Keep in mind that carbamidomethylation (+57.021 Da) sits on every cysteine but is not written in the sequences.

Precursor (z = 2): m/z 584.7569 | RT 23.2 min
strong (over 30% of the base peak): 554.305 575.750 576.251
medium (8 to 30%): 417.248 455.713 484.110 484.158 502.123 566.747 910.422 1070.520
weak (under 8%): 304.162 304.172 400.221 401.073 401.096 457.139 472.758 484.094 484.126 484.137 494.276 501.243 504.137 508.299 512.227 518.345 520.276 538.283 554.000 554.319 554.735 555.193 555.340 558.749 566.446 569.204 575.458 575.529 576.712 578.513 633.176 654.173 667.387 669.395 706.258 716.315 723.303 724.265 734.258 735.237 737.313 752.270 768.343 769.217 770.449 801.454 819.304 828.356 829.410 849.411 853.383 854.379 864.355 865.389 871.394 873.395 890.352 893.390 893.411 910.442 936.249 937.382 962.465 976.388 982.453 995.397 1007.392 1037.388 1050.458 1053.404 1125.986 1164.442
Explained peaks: 304.162 y2 +ER, 417.248 y3 +L, 554.305 y4 +H, 667.387 y5 +I, 910.422 y6 +Y(ph), 455.713 y6^2, 502.123 b3 +EEY(ph), 752.270 b5 +IH, 400.221 y3-NH3, 893.390 y6-NH3, 484.110 b3-H2O, 734.258 b5-H2O, 976.388 b7-H2O, 575.750 prec-H2O^2, 576.251 prec-H2O^2 13C
Candidate peptides:
- EEY(ph)IHLER (0.99)
Backbone bonds with an ion: 5 of 7
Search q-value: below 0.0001
Organism: Homo sapiens
Precursor neutral mass: 1167.499 Da
Order not shown by the fragments: E7-R8

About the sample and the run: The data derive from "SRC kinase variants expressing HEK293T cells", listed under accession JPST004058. Sample: Homo sapiens. Sample details: strain: HEK293T; material: cell lysate; extract: TiO2 phosphopeptide enrichment. Digest: trypsin.